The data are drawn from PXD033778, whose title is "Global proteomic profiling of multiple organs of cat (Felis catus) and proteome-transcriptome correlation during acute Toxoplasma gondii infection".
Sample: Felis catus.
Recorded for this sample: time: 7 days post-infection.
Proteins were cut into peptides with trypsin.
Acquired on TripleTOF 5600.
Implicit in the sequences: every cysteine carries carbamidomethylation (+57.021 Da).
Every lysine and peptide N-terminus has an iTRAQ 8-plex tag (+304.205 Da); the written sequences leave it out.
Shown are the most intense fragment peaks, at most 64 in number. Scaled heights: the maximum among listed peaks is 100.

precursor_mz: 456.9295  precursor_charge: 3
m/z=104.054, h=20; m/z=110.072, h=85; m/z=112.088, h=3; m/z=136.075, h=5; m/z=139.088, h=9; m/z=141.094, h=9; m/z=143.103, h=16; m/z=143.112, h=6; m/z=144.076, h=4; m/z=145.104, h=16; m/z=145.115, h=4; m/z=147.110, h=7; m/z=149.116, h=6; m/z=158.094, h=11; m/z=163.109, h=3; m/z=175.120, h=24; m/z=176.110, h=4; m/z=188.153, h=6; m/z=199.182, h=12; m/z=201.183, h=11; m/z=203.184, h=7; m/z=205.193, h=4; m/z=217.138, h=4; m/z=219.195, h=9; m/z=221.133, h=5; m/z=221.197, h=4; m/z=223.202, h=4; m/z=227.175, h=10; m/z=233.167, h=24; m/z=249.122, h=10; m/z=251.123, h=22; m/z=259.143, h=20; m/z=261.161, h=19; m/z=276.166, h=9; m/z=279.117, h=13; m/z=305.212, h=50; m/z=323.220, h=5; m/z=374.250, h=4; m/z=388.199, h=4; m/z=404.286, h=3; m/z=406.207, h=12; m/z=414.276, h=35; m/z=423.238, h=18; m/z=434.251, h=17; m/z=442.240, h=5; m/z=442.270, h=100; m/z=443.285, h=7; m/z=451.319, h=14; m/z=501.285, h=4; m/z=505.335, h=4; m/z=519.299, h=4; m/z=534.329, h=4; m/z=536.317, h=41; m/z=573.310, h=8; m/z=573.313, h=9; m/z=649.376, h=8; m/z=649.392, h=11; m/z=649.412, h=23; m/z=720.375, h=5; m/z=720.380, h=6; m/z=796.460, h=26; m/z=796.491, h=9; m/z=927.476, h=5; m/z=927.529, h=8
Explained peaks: y1 +R 175.120, y2 +T 276.166, y3 +F 423.238, y4 +L 536.317, y5 +I 649.412, y5^3 217.138, y6 +F 796.460, y7 +M 927.529, b1 +H 442.270, b2 +M 573.313, b3 +F 720.380, y1-17 158.094, y2-17 259.143, y3-17 406.207, y4-17 519.299, a1 414.276, IL-28 internal 199.182, IL internal 227.175, FI-28 internal 233.167, FT internal 249.122, MF-28 internal 251.123, FI internal 261.161, MF internal 279.117, imm(M) 104.054, imm(H) 110.072, imm(R-17) 112.088, cleaved tag 305.212
Candidate: HMFILFTR
Posterior probability: 99%
Elemental formula: C58[13C]7H101N16[15N]O13S
Calculated mass: 1367.7691 Da
Mass error: -1.7 ppm
Intensity explained: 71%
Cleavages seen: 7 of 7
Source protein: AIG1-type G domain-containing protein (LOC123384081, A0ABI8AAK3)
Location: 140-147
Organism: Felis catus
Order not fixed by the main ion series: none